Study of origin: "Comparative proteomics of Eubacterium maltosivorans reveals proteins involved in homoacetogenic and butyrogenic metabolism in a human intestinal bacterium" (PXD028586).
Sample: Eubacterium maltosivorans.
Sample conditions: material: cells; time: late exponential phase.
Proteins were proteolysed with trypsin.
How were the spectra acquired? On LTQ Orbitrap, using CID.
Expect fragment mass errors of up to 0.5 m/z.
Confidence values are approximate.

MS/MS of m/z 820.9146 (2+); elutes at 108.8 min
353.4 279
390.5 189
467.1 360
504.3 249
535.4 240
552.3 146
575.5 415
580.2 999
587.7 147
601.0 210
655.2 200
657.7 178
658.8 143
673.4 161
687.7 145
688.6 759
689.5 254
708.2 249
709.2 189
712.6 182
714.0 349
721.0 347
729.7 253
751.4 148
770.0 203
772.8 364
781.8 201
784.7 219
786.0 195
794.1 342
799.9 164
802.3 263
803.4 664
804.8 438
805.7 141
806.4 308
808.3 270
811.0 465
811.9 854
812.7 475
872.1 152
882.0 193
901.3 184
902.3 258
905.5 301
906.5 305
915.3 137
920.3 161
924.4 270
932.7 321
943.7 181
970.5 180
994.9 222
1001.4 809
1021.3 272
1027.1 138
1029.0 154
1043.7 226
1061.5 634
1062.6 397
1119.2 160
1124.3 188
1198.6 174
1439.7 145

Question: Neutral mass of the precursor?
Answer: 1639.815 Da, the result of (m/z minus 1.00728) times 2.

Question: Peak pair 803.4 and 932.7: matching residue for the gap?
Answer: A gap of 129.3 fits glutamate (E), residue mass 129.0.

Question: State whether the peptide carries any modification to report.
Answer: Yes. Modification entry: cyclisation to pyroglutamate on the N-terminus.

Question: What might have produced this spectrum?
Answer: [-17.0265]-QLQNIEEDIANSRK
Probability correct: 99%
Could also be: none in contention

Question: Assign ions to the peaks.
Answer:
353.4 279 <b3>
390.5 189 <y3>
467.1 360 <y8 2+ or b4>
504.3 249 <y4>
535.4 240 <?>
552.3 146 <a5>
575.5 415 <y5>
580.2 999 <b5>
587.7 147 <?>
601.0 210 <?>
655.2 200 <?>
657.7 178 <?>
658.8 143 <?>
673.4 161 <?>
687.7 145 <?>
688.6 759 <y6>
689.5 254 <y6 iso1>
708.2 249 <?>
709.2 189 <?>
712.6 182 <?>
714.0 349 <?>
721.0 347 <?>
729.7 253 <?>
751.4 148 <?>
770.0 203 <?>
772.8 364 <?>
781.8 201 <?>
784.7 219 <?>
786.0 195 <?>
794.1 342 <?>
799.9 164 <?>
802.3 263 <?>
803.4 664 <y7>
804.8 438 <?>
805.7 141 <?>
806.4 308 <?>
808.3 270 <?>
811.0 465 <?>
811.9 854 <p-H2O 2+>
812.7 475 <?>
872.1 152 <?>
882.0 193 <?>
901.3 184 <?>
902.3 258 <?>
905.5 301 <?>
906.5 305 <?>
915.3 137 <?>
920.3 161 <?>
924.4 270 <?>
932.7 321 <y8>
943.7 181 <?>
970.5 180 <?>
994.9 222 <?>
1001.4 809 <?>
1021.3 272 <?>
1027.1 138 <?>
1029.0 154 <?>
1043.7 226 <?>
1061.5 634 <y9>
1062.6 397 <y9 iso1>
1119.2 160 <?>
1124.3 188 <?>
1198.6 174 <?>
1439.7 145 <?>

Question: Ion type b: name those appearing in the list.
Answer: b3 and b5.

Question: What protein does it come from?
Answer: LemA family protein (CPZ25_016500, A0A4P9CB78), residues 123 to 136.

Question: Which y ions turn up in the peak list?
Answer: y3, y4, y5, y6, y7, y8 and y9.

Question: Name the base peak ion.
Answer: Peak m/z 580.2 -> b5: the first 5 residues (QLQNI), charge 1+.